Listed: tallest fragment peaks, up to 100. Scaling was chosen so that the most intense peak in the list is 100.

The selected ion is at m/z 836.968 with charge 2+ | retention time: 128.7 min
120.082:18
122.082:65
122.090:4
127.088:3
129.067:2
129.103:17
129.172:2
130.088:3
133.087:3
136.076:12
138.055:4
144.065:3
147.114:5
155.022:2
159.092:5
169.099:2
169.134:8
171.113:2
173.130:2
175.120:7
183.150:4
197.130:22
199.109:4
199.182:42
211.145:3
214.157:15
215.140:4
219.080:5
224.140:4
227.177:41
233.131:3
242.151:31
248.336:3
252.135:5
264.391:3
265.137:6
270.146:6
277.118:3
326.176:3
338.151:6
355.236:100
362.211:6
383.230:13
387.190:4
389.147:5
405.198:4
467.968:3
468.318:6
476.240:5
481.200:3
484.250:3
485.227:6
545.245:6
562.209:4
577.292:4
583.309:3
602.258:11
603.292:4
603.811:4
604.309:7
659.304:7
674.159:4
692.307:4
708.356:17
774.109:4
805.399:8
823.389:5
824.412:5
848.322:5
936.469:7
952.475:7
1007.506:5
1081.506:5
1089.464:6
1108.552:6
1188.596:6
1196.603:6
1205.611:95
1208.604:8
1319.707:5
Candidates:
#1 LIQLPTALDMMLTGR - 0.99
Modified residues: none; Chemical formula: C73H129N19O21S2; Measured neutral mass: 1671.921 Da
Explained peaks:
ion	m/z
y1 +R	175.120
y6	708.356
y7 +D	823.389
y8 +L	936.469
y9 +A	1007.506
y10 +T	1108.552
y11 +P	1205.611
b2 +LI	227.177
b3 +Q	355.236
b4 +L	468.318
y11-17	1188.596
a2	199.182
internal-PT-28	171.113
internal-LP-28	183.150
internal-LT-18	197.130
internal-PT	199.109
internal-LP	211.145
internal-IQ-28	214.157
internal-LT	215.140
internal-IQ	242.151
internal-PTA-18	252.135
internal-PTA	270.146
internal-LPTA	383.230

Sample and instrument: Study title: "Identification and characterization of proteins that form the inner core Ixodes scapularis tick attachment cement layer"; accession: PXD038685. The study's record names Ixodes scapularis and Oryctolagus cuniculus. The study identifies proteins forming the inner core layer of Ixodes scapularis attachment cement, aiming to find targets whose disruption would prevent tick feeding. Cement was isolated by laser-capture microdissection from cryosections of rabbit skin biopsies at sites where adult female ticks had been attached for 6 h or 24 h, and proteins were identified by LC-MS/MS, with unfed tick mouthparts used for comparison. For digestion, trypsin was used. Acquired on Q Exactive HF.